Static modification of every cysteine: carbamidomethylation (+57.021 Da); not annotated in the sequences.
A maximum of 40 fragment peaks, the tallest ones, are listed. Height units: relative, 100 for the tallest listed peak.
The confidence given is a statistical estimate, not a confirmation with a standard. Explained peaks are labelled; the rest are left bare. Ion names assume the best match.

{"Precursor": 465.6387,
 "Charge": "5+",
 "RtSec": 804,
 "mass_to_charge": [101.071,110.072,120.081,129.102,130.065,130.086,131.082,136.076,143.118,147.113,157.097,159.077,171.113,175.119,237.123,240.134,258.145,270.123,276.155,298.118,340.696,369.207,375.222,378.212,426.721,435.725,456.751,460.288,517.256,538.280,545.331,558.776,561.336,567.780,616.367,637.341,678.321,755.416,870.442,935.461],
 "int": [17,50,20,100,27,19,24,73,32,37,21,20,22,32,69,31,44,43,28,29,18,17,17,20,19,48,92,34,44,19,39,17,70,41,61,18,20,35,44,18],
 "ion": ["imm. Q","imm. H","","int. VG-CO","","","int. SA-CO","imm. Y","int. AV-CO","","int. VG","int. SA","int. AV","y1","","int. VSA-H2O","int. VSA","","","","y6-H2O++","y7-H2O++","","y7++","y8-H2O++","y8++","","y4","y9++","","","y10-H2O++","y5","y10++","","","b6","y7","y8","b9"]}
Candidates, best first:
#1 KYSQGNVSAVGVTYDGHTALTR (probable, 90%)
Modified residues: none; Elemental formula: C100H158N30O34; Intensity explained: 64%; Bonds covered: 9 of 21; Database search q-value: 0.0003; Measured neutral mass: 2323.157 Da; Order not shown by the fragments: K1-N6, V7-A9, V10-V12, G16-H17, A19-T21

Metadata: Cleavage enzyme: trypsin. Instrument: Q Exactive (fragmentation by HCD).